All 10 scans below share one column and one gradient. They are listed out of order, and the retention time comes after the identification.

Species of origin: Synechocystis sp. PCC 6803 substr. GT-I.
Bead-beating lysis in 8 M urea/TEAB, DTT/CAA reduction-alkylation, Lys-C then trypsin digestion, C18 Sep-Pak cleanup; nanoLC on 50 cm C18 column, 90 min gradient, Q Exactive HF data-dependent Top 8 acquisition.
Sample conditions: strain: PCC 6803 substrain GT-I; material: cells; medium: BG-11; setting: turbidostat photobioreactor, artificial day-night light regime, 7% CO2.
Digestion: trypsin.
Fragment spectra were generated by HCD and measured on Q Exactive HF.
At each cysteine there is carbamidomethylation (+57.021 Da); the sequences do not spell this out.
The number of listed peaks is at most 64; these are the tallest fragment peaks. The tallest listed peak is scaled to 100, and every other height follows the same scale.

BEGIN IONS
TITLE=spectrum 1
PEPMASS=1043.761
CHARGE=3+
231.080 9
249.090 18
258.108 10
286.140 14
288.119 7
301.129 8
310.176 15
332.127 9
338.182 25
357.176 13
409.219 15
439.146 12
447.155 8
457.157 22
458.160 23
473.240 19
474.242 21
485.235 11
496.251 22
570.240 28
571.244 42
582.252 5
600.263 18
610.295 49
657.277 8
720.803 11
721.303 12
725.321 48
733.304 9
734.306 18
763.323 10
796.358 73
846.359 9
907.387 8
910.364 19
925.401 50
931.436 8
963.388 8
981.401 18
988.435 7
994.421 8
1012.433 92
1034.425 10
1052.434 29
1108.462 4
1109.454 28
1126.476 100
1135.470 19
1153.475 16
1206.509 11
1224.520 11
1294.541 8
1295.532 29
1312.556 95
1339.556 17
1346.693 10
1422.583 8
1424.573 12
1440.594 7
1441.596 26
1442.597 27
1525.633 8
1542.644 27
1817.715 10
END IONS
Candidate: VGEAGADYM[Oxidation]AATADTM[Oxidation]TEWNSEADNSAYR [firm]
Peak identities:
  231.080 internal TM[Oxidation]-H2O
  249.090 internal TM[Oxidation]
  258.108 internal GEA
  286.140 b3
  288.119 internal TAD
  301.129 internal WN
  338.182 y2
  357.176 b4
  409.219 y3
  485.235 b6
  496.251 y4
  582.252 b7-H2O
  600.263 b7
  610.295 y5
  721.303 y12 2+
  725.321 y6
  763.323 b8
  796.358 y7
  846.359 b9-CH4SO
  907.387 y8-H2O
  910.364 b9
  925.401 y8
  963.388 b10-H2O
  981.401 b10
  988.435 b11-CH4SO
  994.421 y9-H2O
  1012.433 y9
  1034.425 b11-H2O
  1052.434 b11
  1108.462 y10-H2O
  1109.454 y10-NH3
  1126.476 y10
  1135.470 b12-H2O
  1153.475 b12
  1206.509 b13-H2O
  1224.520 b13
  1294.541 y11-H2O
  1295.532 y11-NH3
  1312.556 y11
  1339.556 b14
  1422.583 y26 2+
  1424.573 y12-NH3
  1440.594 b15
  1441.596 y12
  1442.597 y12 iso1
  1542.644 y13
  1817.715 b18
RT (min): 40.4

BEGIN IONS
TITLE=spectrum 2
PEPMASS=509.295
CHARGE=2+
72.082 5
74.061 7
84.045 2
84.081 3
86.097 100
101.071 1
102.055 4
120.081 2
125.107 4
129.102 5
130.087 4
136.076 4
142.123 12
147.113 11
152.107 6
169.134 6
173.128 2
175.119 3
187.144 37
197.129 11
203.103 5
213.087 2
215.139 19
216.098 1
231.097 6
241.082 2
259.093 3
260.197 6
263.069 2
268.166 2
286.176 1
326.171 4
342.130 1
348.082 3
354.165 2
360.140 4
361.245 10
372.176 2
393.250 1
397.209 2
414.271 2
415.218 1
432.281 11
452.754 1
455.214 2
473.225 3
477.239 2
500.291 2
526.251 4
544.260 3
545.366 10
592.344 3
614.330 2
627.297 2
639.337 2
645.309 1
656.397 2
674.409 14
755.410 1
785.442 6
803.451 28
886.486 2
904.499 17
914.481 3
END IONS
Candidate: LTEEIATLK [firm]
Peak identities:
  74.061 imm. T
  84.045 imm. E-H2O
  84.081 imm. K-NH3
  86.097 imm. L/I
  102.055 imm. E
  129.102 y1-H2O
  130.087 y1-NH3
  147.113 y1
  187.144 a2
  197.129 b2-H2O
  203.103 internal TE-CO
  213.087 internal TE-H2O
  215.139 b2
  231.097 internal TE
  241.082 internal EE-H2O
  259.093 internal EE
  260.197 y2
  268.166 internal IAT-H2O
  286.176 internal IAT
  326.171 b3-H2O
  342.130 internal TEE-H2O
  354.165 internal EEI-H2O
  360.140 internal TEE
  361.245 y3
  372.176 internal EEI
  414.271 y4-H2O
  415.218 internal EIAT
  432.281 y4
  452.754 y8 2+
  455.214 b4-H2O
  473.225 b4
  500.291 prec-H2O 2+
  545.366 y5
  639.337 b6-H2O
  656.397 y6-H2O
  674.409 y6
  785.442 y7-H2O
  803.451 y7
  886.486 y8-H2O
  904.499 y8
RT (min): 34.3

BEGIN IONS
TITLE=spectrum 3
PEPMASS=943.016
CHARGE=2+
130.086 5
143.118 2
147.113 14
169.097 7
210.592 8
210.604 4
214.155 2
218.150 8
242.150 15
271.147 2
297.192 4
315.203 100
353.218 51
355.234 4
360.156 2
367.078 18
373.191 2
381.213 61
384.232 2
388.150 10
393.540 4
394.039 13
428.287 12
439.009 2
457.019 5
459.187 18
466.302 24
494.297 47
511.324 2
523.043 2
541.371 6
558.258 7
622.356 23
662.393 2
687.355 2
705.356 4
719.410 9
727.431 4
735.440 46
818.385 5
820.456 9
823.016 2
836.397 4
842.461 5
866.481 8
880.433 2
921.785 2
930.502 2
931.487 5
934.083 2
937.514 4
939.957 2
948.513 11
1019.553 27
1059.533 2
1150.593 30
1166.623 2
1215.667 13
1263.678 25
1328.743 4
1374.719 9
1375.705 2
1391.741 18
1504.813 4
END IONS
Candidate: [Gln->pyro-Glu]-QVGLIQLMAQTGSFIPAK [firm]
Peak identities:
  130.086 y1-NH3
  147.113 y1
  169.097 internal PA
  214.155 internal IQ-CO
  218.150 y2
  242.150 internal IQ
  297.192 y3-H2O
  315.203 y3
  353.218 a4
  355.234 internal LIQ
  373.191 internal QLM
  381.213 b4
  428.287 y4
  466.302 a5
  494.297 b5
  622.356 b6
  662.393 y6
  719.410 y7
  735.440 b7
  820.456 y8
  866.481 b8
  930.502 y9-H2O
  931.487 y9-NH3
  937.514 b9
  948.513 y9
  1019.553 y10
  1150.593 y11
  1166.623 b11
  1263.678 y12
  1374.719 y13-NH3
  1391.741 y13
  1504.813 y14
RT (min): 81.8

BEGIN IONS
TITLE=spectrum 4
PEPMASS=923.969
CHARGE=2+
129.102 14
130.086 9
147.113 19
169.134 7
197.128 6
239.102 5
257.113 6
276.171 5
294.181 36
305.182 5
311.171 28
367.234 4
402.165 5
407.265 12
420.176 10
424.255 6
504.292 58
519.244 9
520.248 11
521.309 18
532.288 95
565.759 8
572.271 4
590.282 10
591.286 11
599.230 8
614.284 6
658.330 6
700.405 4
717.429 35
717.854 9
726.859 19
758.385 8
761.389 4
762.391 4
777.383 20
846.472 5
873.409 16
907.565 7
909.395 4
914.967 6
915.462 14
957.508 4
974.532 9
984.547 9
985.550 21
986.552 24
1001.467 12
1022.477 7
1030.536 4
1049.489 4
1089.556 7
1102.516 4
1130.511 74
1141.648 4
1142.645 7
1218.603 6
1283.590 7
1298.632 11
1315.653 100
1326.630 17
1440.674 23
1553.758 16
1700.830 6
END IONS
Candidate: [Gln->pyro-Glu]-QLGLHPEDQEPVNLFK [firm]
Peak identities:
  129.102 y1-H2O
  130.086 y1-NH3
  147.113 y1
  197.128 a2
  276.171 y2-H2O
  294.181 y2
  311.171 internal PVN
  407.265 y3
  424.255 internal PVNL
  504.292 a5
  521.309 y4
  532.288 b5
  565.759 b10 2+
  599.230 internal PEDQE
  614.284 b11 2+
  658.330 y11 2+
  700.405 y6-NH3
  717.429 y6
  717.854 y12-H2O 2+
  726.859 y12 2+
  758.385 b7
  777.383 b14 2+
  846.472 y7
  873.409 b8
  914.967 prec-H2O 2+
  915.462 prec-NH3 2+
  957.508 y8-NH3
  974.532 y8
  1001.467 b9
  1089.556 y9
  1102.516 a10
  1130.511 b10
  1218.603 y10
  1298.632 y11-NH3
  1315.653 y11
  1326.630 b12
  1440.674 b13
  1553.758 b14
  1700.830 b15
RT (min): 55.2

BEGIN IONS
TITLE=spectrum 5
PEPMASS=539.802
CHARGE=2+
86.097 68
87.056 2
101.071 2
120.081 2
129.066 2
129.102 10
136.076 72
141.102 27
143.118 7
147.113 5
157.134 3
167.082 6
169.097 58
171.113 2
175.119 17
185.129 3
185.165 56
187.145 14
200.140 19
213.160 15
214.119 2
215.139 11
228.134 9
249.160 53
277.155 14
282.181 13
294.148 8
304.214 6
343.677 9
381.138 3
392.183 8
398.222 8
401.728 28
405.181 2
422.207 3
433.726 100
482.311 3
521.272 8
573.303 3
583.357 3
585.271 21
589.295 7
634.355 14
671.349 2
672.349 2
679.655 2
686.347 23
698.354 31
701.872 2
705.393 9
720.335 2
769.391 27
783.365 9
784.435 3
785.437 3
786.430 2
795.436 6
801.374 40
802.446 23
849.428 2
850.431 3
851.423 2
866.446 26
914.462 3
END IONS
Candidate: LVPAIYQM[Oxidation]K [firm]
Peak identities:
  86.097 imm. L/I
  101.071 imm. Q
  129.102 y1-H2O
  136.076 imm. Y
  141.102 internal PA-CO
  147.113 y1
  157.134 internal AI-CO
  169.097 internal PA
  185.129 internal AI
  185.165 a2
  213.160 b2
  249.160 internal IY-CO
  277.155 internal IY
  282.181 internal PAI
  294.148 y2
  401.728 y7-CH4SO 2+
  405.181 y3-NH3
  422.207 y3
  433.726 y7 2+
  521.272 y4-CH4SO
  573.303 internal PAIYQ
  585.271 y4
  634.355 y5-CH4SO
  698.354 y5
  705.393 y6-CH4SO
  720.335 internal PAIYQM[Oxidation]
  769.391 y6
  802.446 y7-CH4SO
  866.446 y7
RT (min): 33.9

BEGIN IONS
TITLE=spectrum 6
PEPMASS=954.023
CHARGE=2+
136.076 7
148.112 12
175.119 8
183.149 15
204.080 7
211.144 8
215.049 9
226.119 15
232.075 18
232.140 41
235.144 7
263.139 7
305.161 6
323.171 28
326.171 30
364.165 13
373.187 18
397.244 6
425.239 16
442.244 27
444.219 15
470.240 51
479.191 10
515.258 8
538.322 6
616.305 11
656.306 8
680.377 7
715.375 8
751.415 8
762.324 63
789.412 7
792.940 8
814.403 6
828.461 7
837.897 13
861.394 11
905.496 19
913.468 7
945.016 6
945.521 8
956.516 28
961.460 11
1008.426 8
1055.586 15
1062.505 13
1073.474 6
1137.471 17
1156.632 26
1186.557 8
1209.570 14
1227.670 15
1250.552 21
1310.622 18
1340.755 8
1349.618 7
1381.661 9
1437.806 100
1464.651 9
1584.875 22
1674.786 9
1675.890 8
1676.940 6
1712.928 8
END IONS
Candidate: PPQFPLATVGALVTAPDGR [firm]
Peak identities:
  175.119 y1
  183.149 internal PL-CO
  211.144 internal PL
  226.119 internal PQ
  232.140 y2
  305.161 b3-H2O
  323.171 b3
  373.187 internal PQF
  442.244 a4
  444.219 y4
  470.240 b4
  515.258 y5
  616.305 y6
  680.377 b6
  715.375 y7
  751.415 b7
  792.940 y16 2+
  828.461 y8
  905.496 y18 2+
  945.016 prec-H2O 2+
  945.521 prec-H2O 2+ iso1
  956.516 y10
  1055.586 y11
  1156.632 y12
  1227.670 y13
  1340.755 y14
  1437.806 y15
  1584.875 y16
  1712.928 y17
Likely also present: ACPLDVLEM[Oxidation]VPWDGCK (2+), giving b2 232.075, y3 364.165, y4 479.191, b6 656.306, y6 762.324, y7 861.394, y8 1008.426, y9 1137.471, y10 1250.552, y11 1349.618, y12 1464.651, y14 1674.786
RT (min): 61.3

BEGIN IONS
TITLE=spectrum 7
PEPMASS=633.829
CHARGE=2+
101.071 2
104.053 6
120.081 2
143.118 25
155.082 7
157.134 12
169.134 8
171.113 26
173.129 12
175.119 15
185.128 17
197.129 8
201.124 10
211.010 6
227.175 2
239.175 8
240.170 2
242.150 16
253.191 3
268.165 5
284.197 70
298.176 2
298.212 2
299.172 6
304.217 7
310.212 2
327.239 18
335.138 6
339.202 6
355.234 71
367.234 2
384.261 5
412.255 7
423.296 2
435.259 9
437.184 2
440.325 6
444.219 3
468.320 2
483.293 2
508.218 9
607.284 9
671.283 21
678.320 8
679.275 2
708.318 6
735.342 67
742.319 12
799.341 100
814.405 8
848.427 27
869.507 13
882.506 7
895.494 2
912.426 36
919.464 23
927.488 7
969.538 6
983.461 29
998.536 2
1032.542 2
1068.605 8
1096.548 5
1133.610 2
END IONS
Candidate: GIIAIGAYAM[Oxidation]DR [firm]
Peak identities:
  104.053 imm. M
  143.118 a2
  157.134 internal IA-CO
  171.113 b2
  175.119 y1
  185.128 internal IA
  227.175 internal II
  242.150 internal AIG
  284.197 b3
  298.212 internal IIA
  327.239 a4
  355.234 b4
  437.184 y3
  440.325 a5
  444.219 y4-CH4SO
  468.320 b5
  508.218 y4
  607.284 y5-CH4SO
  671.283 y5
  678.320 y6-CH4SO
  735.342 y7-CH4SO
  742.319 y6
  799.341 y7
  848.427 y8-CH4SO
  912.426 y8
  919.464 y9-CH4SO
  983.461 y9
  1032.542 y10-CH4SO
  1096.548 y10
RT (min): 43.0

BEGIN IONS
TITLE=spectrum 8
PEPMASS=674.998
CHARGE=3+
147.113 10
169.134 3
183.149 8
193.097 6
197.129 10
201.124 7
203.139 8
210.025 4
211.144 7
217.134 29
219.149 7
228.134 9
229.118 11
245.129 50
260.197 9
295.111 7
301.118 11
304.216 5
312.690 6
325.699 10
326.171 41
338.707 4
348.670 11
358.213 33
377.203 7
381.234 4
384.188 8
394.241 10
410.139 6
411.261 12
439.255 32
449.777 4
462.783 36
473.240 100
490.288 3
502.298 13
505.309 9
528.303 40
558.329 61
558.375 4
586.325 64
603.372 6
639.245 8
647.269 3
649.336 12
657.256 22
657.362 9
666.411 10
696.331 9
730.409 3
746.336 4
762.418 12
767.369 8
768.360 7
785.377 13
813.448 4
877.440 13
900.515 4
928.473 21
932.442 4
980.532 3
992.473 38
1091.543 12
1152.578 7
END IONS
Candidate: INADQATAFVDDLM[Oxidation]NQIK [firm]
Peak identities:
  147.113 y1
  228.134 b2
  260.197 y2
  502.298 y4
  649.336 y5
  696.331 b7-H2O
  762.418 y6
  767.369 b8-H2O
  768.360 b8-NH3
  785.377 b8
  813.448 y7-CH4SO
  877.440 y7
  928.473 y8-CH4SO
  932.442 b9
  992.473 y8
  1091.543 y9
RT (min): 58.9

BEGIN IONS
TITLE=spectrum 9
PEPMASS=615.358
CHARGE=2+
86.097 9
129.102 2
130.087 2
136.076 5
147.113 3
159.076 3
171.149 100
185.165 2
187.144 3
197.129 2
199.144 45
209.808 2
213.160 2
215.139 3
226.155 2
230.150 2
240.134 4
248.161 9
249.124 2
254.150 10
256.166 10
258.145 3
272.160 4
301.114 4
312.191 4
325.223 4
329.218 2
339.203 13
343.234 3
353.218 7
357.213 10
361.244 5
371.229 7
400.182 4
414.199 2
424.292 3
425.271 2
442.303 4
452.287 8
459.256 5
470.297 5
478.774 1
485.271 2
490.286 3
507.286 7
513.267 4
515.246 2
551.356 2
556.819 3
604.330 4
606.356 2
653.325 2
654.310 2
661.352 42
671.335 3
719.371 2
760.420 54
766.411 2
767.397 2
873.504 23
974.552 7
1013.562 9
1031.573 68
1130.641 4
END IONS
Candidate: VVGTIVGNEITK [firm]
Peak identities:
  86.097 imm. L/I
  129.102 y1-H2O
  130.087 y1-NH3
  147.113 y1
  159.076 internal GT
  171.149 a2
  185.165 internal IV-CO
  187.144 internal TI-CO
  197.129 internal TI-H2O
  199.144 b2
  213.160 internal IV
  215.139 internal TI
  230.150 y2-H2O
  240.134 internal VGT-H2O
  248.161 y2
  254.150 internal GTI-H2O
  256.166 b3
  258.145 internal VGT
  272.160 internal GTI
  301.114 internal GNE
  329.218 a4
  339.203 b4-H2O
  343.234 y3-H2O
  357.213 b4
  361.244 y3
  371.229 internal VGTI
  400.182 internal VGNE
  414.199 internal GNEI
  442.303 a5
  452.287 b5-H2O
  470.297 b5
  478.774 y9-H2O 2+
  490.286 y4
  507.286 y10-H2O 2+
  551.356 b6-H2O
  556.819 y11-H2O 2+
  604.330 y5
  606.356 prec-H2O 2+
  661.352 y6
  760.420 y7
  873.504 y8
  974.552 y9
  1013.562 y10-H2O
  1031.573 y10
  1130.641 y11
RT (min): 35.1

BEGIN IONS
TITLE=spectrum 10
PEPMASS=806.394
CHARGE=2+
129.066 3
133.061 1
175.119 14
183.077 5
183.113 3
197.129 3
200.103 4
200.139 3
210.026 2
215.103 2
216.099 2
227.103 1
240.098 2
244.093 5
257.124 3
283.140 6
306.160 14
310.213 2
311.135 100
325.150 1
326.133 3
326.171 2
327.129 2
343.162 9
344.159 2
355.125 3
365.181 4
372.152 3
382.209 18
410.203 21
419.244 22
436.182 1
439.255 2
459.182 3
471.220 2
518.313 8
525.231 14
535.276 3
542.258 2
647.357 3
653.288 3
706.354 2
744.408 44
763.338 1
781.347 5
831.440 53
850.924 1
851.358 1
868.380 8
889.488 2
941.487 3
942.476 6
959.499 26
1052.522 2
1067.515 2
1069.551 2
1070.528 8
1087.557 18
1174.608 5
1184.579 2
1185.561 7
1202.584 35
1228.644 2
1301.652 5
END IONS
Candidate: [Gln->pyro-Glu]-QAQVDQQSPEVLMR [firm]
Peak identities:
  175.119 y1
  183.077 b2
  200.103 internal AQ
  215.103 internal VD
  216.099 internal QS
  227.103 internal PE
  244.093 internal DQ
  257.124 internal QQ
  283.140 a3
  306.160 y2
  311.135 b3
  326.171 internal PEV
  343.162 internal QVD
  344.159 internal QQS
  372.152 internal DQQ
  382.209 a4
  410.203 b4
  419.244 y3
  439.255 internal PEVL
  459.182 internal DQQS
  471.220 internal QVDQ
  518.313 y4
  525.231 b5
  535.276 y9-H2O 2+
  647.357 y5
  653.288 b6
  706.354 y12-H2O 2+
  744.408 y6
  763.338 b7-H2O
  781.347 b7
  831.440 y7
  851.358 b8-NH3
  868.380 b8
  941.487 y8-H2O
  942.476 y8-NH3
  959.499 y8
  1069.551 y9-H2O
  1070.528 y9-NH3
  1087.557 y9
  1184.579 y10-H2O
  1185.561 y10-NH3
  1202.584 y10
  1301.652 y11
RT (min): 46.4